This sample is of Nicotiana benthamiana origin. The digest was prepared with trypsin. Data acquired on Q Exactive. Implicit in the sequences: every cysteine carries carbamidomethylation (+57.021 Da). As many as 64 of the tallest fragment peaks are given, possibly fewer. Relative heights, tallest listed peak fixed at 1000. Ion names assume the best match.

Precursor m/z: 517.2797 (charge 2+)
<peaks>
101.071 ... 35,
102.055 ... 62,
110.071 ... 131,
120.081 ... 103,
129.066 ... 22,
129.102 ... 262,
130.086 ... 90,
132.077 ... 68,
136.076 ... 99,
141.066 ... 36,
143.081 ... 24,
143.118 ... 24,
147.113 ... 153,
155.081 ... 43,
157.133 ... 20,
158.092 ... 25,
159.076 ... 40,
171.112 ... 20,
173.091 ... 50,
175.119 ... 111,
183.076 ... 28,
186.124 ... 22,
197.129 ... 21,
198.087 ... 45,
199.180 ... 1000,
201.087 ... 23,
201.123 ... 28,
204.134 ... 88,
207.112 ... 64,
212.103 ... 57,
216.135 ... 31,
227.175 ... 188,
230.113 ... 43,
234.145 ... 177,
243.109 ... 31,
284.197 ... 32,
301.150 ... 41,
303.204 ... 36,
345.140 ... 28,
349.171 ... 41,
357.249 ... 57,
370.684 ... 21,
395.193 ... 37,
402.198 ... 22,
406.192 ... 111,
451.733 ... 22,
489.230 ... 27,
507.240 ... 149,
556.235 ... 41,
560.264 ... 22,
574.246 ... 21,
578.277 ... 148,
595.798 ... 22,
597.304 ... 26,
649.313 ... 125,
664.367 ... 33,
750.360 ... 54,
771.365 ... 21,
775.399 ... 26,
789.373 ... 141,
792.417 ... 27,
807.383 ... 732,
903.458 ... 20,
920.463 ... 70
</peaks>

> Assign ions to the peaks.
147.113: y1 +K
234.145: y2 +S
349.171: y3 +D
406.192: y4 +G
507.240: y5 +T
578.277: y6 +A
649.313: y7 +A
750.360: y8 +T
807.383: y9 +G
920.463: y10 +I
227.175: b2 +LI
284.197: b3 +G
129.102: y1-H2O
130.086: y1-NH3
216.135: y2-H2O
489.230: y5-H2O
560.264: y6-H2O
789.373: y9-H2O
395.193: y9-H2O++
451.733: y10-H2O++
199.180: a2
141.066: GT-H2O internal
143.081: AA internal
143.118: IG-CO internal
155.081: TA-H2O internal
159.076: GT internal
171.112: IG internal
173.091: TA internal
212.103: GTA-H2O internal
230.113: GTA internal
301.150: GTAA internal
345.140: ATGD internal

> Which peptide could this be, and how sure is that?
LIGTAATGDSK
Confidence: 99%

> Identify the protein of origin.
14-3-3-like protein A (P93342, Nicotiana tabacum), residues 110 to 120 (shared; other genes: 2).

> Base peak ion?
m/z 199.180 is due to a2, that is, the first 2 residues (LI), charge 1+, minus CO.